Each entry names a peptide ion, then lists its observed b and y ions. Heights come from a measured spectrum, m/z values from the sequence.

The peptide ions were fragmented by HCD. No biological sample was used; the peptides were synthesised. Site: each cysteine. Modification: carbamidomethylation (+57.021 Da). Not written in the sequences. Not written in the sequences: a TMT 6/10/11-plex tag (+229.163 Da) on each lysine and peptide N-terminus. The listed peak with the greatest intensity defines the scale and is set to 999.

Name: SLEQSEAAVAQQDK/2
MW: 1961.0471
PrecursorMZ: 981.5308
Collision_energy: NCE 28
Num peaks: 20
317.202 200 b1
376.276 999 y1
430.286 200 b2
491.303 200 y2
559.329 400 b3
619.361 200 y3
687.387 266 b4
747.420 200 y4
774.419 133 b5
818.457 466 y5
903.462 266 b6
917.525 200 y6
974.499 200 b7
988.562 200 y7
1045.536 266 b8
1059.600 133 y8
1144.605 266 b9
1215.642 67 b10
1275.674 67 y10
1586.786 67 b13

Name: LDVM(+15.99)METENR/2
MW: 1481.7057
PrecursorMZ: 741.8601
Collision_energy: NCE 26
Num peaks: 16
175.119 360 y1
289.162 999 y2
343.254 410 b1
458.281 979 b2
519.252 509 y4
557.350 240 b3
704.385 350 b4
779.335 110 y6
835.426 120 b5
926.371 80 y7
964.468 300 b6
1025.439 340 y8
1065.516 120 b7
1140.466 240 y9
1194.558 310 b8
1308.601 130 b9

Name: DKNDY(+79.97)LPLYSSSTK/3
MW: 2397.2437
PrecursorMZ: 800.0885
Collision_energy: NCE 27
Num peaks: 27
345.197 60 b1
351.731 20 b2^2
376.276 70 y1
408.753 20 b3^2
466.266 300 b4^2
477.323 120 y2
556.313 220 y8^2
564.355 130 y3
587.781 120 b5^2
612.855 30 y9^2
644.323 999 b6^2
651.387 220 y4
692.849 130 b7^2
738.419 410 y5
749.391 719 b8^2
830.923 390 b9^2
874.439 80 b10^2
901.483 340 y6
917.955 40 b11^2
961.471 30 b12^2
1011.995 20 b13^2
1014.567 60 y7
1027.534 70 y13^2
1111.620 330 y8
1174.555 30 b5
1287.639 100 b6
1467.733 60 y10

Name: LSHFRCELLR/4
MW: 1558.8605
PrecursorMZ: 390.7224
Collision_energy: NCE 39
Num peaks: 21
175.119 999 y1
284.176 107 b3^2
288.203 500 y2
343.254 892 b1
345.684 18 y5^2
357.710 18 b4^2
377.534 107 y8^3
387.201 36 b7^3
401.287 250 y3
423.734 214 y6^2
430.286 731 b2
435.761 71 b5^2
497.269 839 y7^2
515.776 36 b6^2
530.330 107 y4
565.798 161 y8^2
567.345 143 b3
580.298 89 b7^2
609.314 107 y9^2
690.360 250 y5
714.414 36 b4

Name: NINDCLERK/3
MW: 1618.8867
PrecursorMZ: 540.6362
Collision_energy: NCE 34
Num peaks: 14
266.692 240 y2^2
331.213 20 y3^2
344.213 90 b1
376.276 100 y1
387.755 20 y4^2
457.297 50 b2
467.771 999 y5^2
525.284 20 y6^2
571.340 20 b3
582.306 10 y7^2
622.816 10 b8^2
638.848 30 y8^2
686.367 160 b4
846.398 20 b5

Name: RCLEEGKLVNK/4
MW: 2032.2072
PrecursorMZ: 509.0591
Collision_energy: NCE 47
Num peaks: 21
193.639 180 b1^2
273.655 170 b2^2
376.276 699 y1
386.271 210 b1
394.718 180 b4^2
444.588 80 b7^3
459.239 120 b5^2
482.283 110 b8^3
487.750 70 b6^2
490.319 999 y2
553.320 60 b10^3
558.879 140 y6^2
589.387 500 y3
623.400 120 y7^2
659.386 70 b3
666.379 120 b7^2
687.922 70 y8^2
702.471 220 y4
788.429 70 b4
917.471 70 b5
974.493 260 b6

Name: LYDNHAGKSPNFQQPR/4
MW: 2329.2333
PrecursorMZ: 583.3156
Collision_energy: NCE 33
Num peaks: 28
175.119 240 y1
272.172 150 y2
343.254 210 b1
400.230 80 y3
436.727 210 b5^2
443.730 30 y7^2
444.252 20 y9^3
472.245 40 b6^2
482.270 30 b9^3
500.756 30 b7^2
506.318 150 b2
528.289 120 y4
532.625 60 y12^3
552.635 60 b11^3
601.658 30 b12^3
621.345 959 b3
665.875 70 y9^2
675.357 140 y5
679.385 30 b8^2
694.386 749 y10^2
719.381 50 b15^3
729.904 809 y11^2
735.387 999 b4
789.400 100 y6
798.434 60 y12^2
886.453 320 y7
943.484 30 b6
973.485 120 y8

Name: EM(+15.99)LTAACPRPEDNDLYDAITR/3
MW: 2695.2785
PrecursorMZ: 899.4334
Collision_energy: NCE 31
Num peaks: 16
175.119 250 y1
359.213 250 b1
460.288 999 y4
638.323 125 b9^2
808.884 500 b12^2
851.462 500 y7
862.454 125 b6
923.419 500 b14^2
979.961 125 b15^2
988.960 250 y17^2
1039.484 125 y18^2
1080.532 500 y9
1096.026 125 y19^2
1119.006 749 b17^2
1154.525 250 b18^2
1421.654 250 y12

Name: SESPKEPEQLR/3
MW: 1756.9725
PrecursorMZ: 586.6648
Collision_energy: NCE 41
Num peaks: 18
175.119 999 y1
288.203 100 y2
317.202 160 b1
386.203 60 y6^2
416.262 290 y3
446.245 340 b2
494.297 370 b5^2
533.277 320 b3
558.819 729 b6^2
607.345 70 b7^2
613.359 250 y8^2
642.357 789 y5
656.875 230 y9^2
671.866 400 b8^2
721.396 100 y10^2
735.896 300 b9^2
771.400 90 y6
1225.710 50 y8

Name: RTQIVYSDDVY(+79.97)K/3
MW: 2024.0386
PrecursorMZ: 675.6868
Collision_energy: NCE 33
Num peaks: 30
244.163 10 b2^2
308.192 70 b3^2
359.691 100 y3^2
364.734 140 b4^2
376.276 210 y1
386.271 20 b1
414.269 420 b5^2
417.204 60 y4^2
474.717 30 y5^2
495.800 340 b6^2
518.234 30 y6^2
539.316 170 b7^2
596.830 669 b8^2
599.765 50 y7^2
615.378 20 b3
619.305 430 y2
654.343 999 b9^2
703.878 190 b10^2
718.374 320 y3
825.392 40 b11^2
827.530 80 b5
833.401 240 y4
948.428 80 y5
990.593 30 b6
1035.460 130 y6
1077.625 20 b7
1192.652 30 b8
1198.523 90 y7
1297.591 20 y8
1307.679 30 b9

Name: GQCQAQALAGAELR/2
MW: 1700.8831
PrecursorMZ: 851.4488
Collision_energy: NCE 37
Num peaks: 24
175.119 889 y1
287.192 360 b1
288.203 999 y2
415.250 390 b2
417.246 60 y3
545.304 200 y5
575.281 250 b3
616.341 310 y6
703.339 559 b4
729.425 150 y7
774.377 490 b5
800.462 320 y8
902.435 629 b6
928.521 250 y9
973.472 669 b7
999.558 350 y10
1086.556 340 b8
1127.617 200 y11
1157.594 190 b9
1214.615 130 b10
1285.652 90 b11
1287.647 280 y12
1414.695 180 b12
1415.706 170 y13

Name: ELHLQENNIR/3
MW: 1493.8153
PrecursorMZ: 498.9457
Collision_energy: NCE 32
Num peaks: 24
175.119 200 y1
288.203 50 y2
305.182 999 b3^2
359.213 220 b1
361.724 170 b4^2
387.199 40 y6^2
402.246 50 y3
425.753 230 b5^2
443.741 60 y7^2
472.297 759 b2
490.274 100 b6^2
512.270 60 y8^2
516.289 270 y4
547.296 90 b7^2
568.812 50 y9^2
604.317 140 b8^2
609.356 849 b3
645.331 659 y5
660.859 30 b9^2
722.440 160 b4
773.390 829 y6
850.498 10 b5
886.474 330 y7
1023.533 10 y8

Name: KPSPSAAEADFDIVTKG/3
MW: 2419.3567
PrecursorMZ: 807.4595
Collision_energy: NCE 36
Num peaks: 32
294.218 100 b1^2
386.260 150 b3^2
433.297 280 y2
478.302 280 b5^2
513.821 490 b6^2
534.345 769 y3
549.340 509 b7^2
587.428 440 b1
613.861 819 b8^2
633.413 659 y4
649.379 310 b9^2
706.893 999 b10^2
746.497 290 y5
771.513 60 b3
780.427 100 b11^2
837.941 799 b12^2
861.524 270 y6
894.483 80 b13^2
944.017 30 b14^2
955.598 40 b5
1008.593 170 y7
1026.635 60 b6
1097.672 50 b7
1123.620 130 y8
1194.657 120 y9
1226.714 40 b8
1297.752 20 b9
1323.699 50 y10
1394.736 40 y11
1412.779 30 b10
1649.858 20 y14
1674.874 20 b12

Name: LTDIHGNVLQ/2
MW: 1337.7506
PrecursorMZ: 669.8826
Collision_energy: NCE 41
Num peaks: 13
147.076 60 y1
260.160 40 y2
343.254 40 b1
405.240 340 b5^2
433.750 400 b6^2
444.302 20 b2
490.772 480 b7^2
540.306 50 b8^2
559.329 999 b3
672.413 639 b4
809.472 40 b5
866.493 20 b6
980.536 20 b7